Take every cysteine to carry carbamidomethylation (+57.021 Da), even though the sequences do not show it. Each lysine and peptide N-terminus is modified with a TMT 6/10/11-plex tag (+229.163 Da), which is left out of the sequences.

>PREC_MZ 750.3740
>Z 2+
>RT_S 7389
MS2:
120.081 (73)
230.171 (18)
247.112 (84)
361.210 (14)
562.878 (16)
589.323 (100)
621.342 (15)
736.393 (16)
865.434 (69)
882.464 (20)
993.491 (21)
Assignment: MLDFEQFLPM
Estimated confidence: confident
Modified residues: only the fixed ones
Elemental formula: C67[13C]4H107N12[15N]O18S2
Matched intensity: 89%
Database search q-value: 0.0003
From protein: Myosin light polypeptide 6 isoform X1 (myl6, F1QWU4)
Taxon: Danio rerio
Measured neutral mass: 1498.733 Da
Peptide ends: one end was not made by the enzyme
Peak annotations:
- y2, 247.112
- b1, 361.210
- b3, 589.323
- b4, 736.393
- b5, 865.434
- b6, 993.491
- Imm-F, 120.081
- whole tag, 230.171

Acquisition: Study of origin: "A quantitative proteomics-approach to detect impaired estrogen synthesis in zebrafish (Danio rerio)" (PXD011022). The sample was taken from Danio rerio. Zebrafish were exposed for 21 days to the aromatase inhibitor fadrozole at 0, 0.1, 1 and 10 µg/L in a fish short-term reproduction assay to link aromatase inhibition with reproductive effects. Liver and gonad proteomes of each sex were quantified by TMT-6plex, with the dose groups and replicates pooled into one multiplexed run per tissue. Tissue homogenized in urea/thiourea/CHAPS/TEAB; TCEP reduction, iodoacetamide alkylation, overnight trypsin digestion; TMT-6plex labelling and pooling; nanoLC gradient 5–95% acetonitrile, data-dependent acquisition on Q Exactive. Recorded for this sample: material: liver; time: 21 days exposure. Digestion: trypsin. Measurements were performed with Q Exactive as the instrument.